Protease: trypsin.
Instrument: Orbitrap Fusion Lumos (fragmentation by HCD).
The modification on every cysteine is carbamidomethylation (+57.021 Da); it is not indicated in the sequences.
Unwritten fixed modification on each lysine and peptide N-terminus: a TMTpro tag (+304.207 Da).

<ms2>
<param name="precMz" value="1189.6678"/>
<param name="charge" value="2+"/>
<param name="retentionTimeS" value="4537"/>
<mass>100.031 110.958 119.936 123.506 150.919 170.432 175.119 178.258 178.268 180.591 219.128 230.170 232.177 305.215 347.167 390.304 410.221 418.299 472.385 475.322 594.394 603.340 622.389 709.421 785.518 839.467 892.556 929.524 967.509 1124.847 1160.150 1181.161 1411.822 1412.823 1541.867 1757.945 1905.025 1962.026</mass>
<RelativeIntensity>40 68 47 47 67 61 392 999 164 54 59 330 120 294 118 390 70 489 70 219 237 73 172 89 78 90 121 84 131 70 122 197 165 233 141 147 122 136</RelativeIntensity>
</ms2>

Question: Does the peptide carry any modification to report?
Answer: None.

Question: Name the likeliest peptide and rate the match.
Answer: {"LGFSEEGSLYVLKGDR": "99%"}

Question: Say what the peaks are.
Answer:
175.12,y1
305.22,intact tag
347.17,y3
390.30,a1
418.30,b1
475.32,b2
594.39,a3
622.39,b3
709.42,b4
892.56,y5
967.51,b6
1181.16,p-NH3(2+)
1411.82,y10
1412.82,y10 M+1

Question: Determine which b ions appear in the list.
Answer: b1, b2, b3, b4 and b6.

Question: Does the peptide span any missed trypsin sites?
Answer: 1, C-terminal to K13.

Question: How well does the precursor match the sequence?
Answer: The expected m/z is 1189.6642, making the error +3.0 ppm.

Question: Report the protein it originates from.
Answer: Calsequestrin-2 (Casq2, O09161), residues 106 to 121.